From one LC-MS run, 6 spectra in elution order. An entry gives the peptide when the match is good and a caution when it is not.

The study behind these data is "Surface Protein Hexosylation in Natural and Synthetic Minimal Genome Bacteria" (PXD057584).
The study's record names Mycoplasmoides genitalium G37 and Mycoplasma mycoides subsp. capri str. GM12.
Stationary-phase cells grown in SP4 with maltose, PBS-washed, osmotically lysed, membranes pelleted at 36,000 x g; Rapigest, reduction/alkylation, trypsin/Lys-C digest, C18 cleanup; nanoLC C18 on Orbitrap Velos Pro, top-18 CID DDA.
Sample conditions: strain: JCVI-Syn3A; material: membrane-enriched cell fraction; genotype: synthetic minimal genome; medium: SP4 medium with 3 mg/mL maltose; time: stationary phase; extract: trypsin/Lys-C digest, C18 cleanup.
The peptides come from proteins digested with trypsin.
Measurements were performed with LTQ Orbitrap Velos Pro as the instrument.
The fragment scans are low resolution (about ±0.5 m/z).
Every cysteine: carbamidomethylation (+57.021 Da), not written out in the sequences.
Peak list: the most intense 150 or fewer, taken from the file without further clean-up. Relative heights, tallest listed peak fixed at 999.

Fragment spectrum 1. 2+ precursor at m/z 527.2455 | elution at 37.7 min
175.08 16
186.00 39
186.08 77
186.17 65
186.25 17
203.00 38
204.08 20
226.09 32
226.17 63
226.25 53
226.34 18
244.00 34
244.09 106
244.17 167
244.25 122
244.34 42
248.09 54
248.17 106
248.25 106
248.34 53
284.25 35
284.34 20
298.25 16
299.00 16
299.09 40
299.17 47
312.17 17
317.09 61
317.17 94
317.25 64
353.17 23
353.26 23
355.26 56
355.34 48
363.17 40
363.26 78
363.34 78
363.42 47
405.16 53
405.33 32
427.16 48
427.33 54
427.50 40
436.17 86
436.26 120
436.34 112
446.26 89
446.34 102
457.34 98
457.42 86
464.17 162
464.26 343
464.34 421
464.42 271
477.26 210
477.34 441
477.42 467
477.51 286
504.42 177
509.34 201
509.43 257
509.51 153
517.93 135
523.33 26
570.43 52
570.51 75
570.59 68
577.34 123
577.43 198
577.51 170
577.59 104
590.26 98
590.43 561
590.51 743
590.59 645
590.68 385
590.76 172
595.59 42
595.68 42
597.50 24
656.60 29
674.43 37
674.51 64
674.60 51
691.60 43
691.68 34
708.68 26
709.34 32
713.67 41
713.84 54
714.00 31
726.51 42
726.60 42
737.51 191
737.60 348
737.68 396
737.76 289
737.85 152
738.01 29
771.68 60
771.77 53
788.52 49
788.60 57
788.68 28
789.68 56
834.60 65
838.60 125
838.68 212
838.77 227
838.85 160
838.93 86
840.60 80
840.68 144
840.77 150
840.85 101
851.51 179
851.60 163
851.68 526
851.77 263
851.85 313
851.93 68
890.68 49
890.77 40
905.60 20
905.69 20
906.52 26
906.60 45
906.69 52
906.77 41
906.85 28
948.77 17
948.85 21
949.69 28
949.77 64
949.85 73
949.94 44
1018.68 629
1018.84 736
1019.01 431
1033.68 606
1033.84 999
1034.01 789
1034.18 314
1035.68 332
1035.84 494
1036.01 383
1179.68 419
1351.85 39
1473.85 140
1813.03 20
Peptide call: DSNFINDTK [90%]
Precursor mass error: -1.0 ppm | Protein match: Ribonuclease 3 (rnc, Q6MTC9)
Assignments: 590.51: y5, 851.68: y7, 477.42: y4, 464.34: b4, 737.68: y6, 577.43: b5, 248.17: y2, 446.34: b4-H2O, 317.17: b3, 363.34: y3, 834.60: y7-NH3, 674.51: b6-NH3, 788.60: b7-H2O, 890.68: b8-NH3, 299.17: b3-H2O, 691.60: b6

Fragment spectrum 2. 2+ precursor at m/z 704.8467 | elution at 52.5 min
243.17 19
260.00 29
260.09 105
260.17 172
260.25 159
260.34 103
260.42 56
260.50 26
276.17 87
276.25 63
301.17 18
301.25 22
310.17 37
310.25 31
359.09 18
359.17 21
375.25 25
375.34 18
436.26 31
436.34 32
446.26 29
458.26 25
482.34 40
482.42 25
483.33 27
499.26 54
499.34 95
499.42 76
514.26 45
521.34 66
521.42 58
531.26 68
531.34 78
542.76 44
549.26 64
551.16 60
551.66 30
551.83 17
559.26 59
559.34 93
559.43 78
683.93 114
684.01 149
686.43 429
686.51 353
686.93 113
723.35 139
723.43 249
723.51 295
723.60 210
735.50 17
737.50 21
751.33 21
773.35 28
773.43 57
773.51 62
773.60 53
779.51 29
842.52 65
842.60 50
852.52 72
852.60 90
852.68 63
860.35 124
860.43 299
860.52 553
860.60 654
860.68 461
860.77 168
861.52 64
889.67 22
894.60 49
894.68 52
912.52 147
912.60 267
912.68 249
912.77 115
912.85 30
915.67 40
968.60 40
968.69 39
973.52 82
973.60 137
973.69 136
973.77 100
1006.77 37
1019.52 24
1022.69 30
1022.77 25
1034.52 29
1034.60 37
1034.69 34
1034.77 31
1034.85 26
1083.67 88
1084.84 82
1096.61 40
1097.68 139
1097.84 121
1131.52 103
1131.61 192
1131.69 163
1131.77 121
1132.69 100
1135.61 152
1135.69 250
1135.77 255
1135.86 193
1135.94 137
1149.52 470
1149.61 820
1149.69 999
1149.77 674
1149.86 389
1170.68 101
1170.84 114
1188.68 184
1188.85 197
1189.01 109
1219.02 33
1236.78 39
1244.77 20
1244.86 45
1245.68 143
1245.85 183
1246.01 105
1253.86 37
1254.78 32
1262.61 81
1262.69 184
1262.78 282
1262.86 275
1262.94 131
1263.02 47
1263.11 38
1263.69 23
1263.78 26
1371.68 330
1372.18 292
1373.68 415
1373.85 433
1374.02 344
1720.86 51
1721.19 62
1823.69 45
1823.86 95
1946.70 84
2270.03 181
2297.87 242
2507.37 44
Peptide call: YGSQIHSNFDIK [90%]
Precursor mass error: +0.4 ppm | Protein match: P60 surface lipoprotein (TS59_0011, A0AAE2JT50)
Assignments: 1149.69: b10, 860.60: y7, 686.43: b6, 723.51: y6, 1262.78: b11, 1188.85: y10, 1131.61: b10-H2O, 1245.85: y11, 260.17: y2, 973.60: y8, 1170.84: y10-H2O, 1083.67: y9-H2O, 531.34: b5-H2O, 521.34: a5, 842.52: y7-H2O, 549.26: b5, 773.51: b7, 1244.86: b11-H2O, 1034.60: b9, 436.34: b4, 551.66: y9^2+, 375.25: y3

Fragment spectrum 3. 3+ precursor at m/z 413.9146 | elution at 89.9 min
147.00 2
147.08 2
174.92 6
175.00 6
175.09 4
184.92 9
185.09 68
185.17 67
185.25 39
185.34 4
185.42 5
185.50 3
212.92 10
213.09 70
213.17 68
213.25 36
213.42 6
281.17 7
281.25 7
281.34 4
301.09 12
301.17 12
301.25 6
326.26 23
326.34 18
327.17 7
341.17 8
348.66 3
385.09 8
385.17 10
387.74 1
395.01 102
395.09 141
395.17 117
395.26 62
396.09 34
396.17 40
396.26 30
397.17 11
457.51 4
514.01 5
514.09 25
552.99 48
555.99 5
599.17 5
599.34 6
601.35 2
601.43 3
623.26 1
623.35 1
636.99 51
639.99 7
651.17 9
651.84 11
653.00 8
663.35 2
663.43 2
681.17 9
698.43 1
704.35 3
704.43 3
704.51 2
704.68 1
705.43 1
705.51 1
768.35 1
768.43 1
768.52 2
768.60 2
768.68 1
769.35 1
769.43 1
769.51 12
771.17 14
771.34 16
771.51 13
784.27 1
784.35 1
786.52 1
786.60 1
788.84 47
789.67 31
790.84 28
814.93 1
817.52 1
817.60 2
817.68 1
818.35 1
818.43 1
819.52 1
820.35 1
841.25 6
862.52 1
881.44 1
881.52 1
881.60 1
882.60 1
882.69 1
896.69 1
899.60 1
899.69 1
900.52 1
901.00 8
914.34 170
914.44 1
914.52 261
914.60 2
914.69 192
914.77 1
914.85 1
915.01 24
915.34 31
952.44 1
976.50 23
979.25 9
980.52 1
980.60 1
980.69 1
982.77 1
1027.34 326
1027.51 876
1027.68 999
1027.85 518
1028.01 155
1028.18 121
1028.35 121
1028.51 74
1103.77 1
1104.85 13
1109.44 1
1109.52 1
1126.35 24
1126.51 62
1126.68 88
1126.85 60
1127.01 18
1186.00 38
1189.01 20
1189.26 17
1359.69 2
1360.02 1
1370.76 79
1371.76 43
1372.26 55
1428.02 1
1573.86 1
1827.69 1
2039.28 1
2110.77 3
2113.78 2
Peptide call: LVIPICHFLK [75%]
Assignments: 1027.68: y8, 914.52: y7, 395.17: a4, 1126.68: y9, 213.09: b2, 185.09: a2, 326.26: b3

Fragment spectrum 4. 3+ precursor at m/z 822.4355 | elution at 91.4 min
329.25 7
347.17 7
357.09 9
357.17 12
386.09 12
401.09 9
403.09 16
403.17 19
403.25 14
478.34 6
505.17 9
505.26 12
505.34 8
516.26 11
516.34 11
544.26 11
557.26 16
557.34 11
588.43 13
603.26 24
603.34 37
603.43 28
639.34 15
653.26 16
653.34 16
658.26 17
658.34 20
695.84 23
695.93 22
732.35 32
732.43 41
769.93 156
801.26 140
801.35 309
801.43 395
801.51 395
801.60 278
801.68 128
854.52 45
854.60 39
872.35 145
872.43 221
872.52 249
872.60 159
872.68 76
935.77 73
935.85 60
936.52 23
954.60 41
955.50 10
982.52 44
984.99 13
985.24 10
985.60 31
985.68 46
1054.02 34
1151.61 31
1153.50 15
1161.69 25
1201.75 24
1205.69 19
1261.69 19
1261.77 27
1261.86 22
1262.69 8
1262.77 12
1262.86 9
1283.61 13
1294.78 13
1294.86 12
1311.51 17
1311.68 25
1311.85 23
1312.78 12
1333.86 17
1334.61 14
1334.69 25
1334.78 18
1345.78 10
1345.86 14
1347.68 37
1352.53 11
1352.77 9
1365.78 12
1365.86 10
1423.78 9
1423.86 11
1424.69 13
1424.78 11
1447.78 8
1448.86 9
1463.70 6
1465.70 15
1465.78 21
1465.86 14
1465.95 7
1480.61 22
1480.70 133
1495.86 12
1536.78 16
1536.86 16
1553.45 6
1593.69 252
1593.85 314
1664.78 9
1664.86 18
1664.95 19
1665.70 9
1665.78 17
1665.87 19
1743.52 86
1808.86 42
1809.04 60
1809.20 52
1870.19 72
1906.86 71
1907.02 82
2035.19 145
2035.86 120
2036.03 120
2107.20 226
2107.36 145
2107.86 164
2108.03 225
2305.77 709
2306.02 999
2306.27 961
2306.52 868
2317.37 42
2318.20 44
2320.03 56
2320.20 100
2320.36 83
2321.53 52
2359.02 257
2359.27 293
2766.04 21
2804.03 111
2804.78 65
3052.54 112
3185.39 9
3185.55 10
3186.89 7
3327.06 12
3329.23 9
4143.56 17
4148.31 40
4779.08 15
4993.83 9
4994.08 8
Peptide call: KYINDTLDQIEFIAPTSIQQK [90%]
Precursor mass error: -0.1 ppm | Protein match: DEAD/DEAH box helicase family protein (TS59_0518, A0AAE2EJ01)
Assignments: 801.51: y7, 1593.85: b13, 872.52: y8, 1480.70: b12, 2320.20: y20-NH3, 985.68: y9, 854.52: y8-H2O, 603.34: y5, 1261.77: y11, 1664.86: b14

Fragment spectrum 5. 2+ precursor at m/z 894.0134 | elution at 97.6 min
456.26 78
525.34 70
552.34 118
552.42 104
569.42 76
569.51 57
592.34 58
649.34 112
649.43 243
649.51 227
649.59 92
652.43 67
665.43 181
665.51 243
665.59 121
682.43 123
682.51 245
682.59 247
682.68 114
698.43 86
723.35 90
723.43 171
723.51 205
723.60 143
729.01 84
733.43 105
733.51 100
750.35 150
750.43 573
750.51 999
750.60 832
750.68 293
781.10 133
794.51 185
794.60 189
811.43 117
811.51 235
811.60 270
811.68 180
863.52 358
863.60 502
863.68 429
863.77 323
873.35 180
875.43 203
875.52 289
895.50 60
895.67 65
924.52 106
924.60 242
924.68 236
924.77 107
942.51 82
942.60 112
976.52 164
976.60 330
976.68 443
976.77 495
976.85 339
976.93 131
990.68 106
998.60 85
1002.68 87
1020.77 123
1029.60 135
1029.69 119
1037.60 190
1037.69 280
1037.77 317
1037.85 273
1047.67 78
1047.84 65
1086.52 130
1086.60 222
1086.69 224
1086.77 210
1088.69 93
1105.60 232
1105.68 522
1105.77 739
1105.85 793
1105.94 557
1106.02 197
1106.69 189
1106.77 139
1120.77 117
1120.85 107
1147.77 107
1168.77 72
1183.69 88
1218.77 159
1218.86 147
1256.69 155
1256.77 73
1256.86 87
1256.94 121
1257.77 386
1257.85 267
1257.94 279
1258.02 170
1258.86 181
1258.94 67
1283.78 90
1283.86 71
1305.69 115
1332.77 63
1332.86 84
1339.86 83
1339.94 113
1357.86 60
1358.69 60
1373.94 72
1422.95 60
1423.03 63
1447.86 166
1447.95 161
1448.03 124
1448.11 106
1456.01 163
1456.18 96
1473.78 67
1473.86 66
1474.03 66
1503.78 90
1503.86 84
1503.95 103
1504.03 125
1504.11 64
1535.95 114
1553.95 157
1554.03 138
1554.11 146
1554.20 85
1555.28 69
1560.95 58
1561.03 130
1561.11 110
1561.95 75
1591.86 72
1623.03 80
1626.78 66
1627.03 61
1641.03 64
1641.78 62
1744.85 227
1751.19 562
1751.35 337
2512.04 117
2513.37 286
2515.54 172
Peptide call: IILDNIELITNSTISK [90%]
Precursor mass error: +1.9 ppm | Protein match: Helix-turn-helix domain, rpiR family protein (TS59_0043, A0AAE2EIS9)
Assignments: 750.51: y7, 1105.85: y10, 863.60: y8, 976.77: y9, 1037.77: b9, 811.60: b7, 682.59: b6, 649.43: y6, 665.51: b6-NH3, 924.60: b8, 794.60: b7-NH3, 1447.86: y13, 1218.77: y11, 1553.95: b14, 781.10: y14^2+, 1561.03: y14, 1020.77: b9-NH3, 552.34: b5-NH3, 1120.77: b10-H2O, 1535.95: b14-H2O, 1339.94: b12, 733.43: y7-NH3, 1088.69: y10-NH3, 1332.86: y12, 1623.03: b15-H2O, 569.42: b5, 1641.03: b15, 1423.03: b13-H2O

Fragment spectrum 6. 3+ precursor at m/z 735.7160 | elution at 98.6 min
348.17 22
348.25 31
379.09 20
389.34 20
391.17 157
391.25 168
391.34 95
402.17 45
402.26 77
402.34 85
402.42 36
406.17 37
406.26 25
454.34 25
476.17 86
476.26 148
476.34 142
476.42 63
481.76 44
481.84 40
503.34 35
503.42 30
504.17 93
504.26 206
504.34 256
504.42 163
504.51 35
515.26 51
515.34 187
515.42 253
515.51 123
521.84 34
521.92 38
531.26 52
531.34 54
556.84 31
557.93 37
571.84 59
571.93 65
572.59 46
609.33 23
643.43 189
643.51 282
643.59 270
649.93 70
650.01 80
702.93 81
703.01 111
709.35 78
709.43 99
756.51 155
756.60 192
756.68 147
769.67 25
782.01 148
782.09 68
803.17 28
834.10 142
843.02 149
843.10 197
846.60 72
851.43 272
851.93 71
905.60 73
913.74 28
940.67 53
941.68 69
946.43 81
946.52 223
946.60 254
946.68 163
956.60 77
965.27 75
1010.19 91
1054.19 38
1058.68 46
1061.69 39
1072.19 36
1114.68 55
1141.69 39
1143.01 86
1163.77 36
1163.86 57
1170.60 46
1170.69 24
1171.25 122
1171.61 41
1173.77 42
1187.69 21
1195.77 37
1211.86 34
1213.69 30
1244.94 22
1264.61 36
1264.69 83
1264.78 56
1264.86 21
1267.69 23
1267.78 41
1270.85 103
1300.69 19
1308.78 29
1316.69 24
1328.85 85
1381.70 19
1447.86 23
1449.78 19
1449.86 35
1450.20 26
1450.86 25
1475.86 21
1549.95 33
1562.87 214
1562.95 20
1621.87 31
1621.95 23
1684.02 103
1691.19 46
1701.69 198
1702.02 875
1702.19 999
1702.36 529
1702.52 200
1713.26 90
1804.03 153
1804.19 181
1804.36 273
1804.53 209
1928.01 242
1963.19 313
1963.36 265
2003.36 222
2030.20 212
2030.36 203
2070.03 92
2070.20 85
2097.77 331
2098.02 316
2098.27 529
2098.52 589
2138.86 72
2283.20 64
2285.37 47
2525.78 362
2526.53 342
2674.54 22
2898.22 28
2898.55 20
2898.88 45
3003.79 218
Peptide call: LYNIPFDNADTNALQINLR [90%]
Precursor mass error: +1.6 ppm | Protein match: Lipoprotein B (lppB, Q647J0)
Assignments: 1702.19: y15, 643.51: y5, 851.43: y15^2+, 504.34: b4, 515.42: y4, 1562.87: b14, 756.60: y6, 1804.19: b16, 391.25: b3, 782.01: b14^2+, 476.34: a4, 1684.02: y15-H2O, 402.34: y3, 1264.69: b11, 965.27: y17^2+, 941.68: y8, 1163.86: b10, 521.92: y9^2+, 1449.86: b13, 1211.86: y11-NH3, 803.17: y14^2+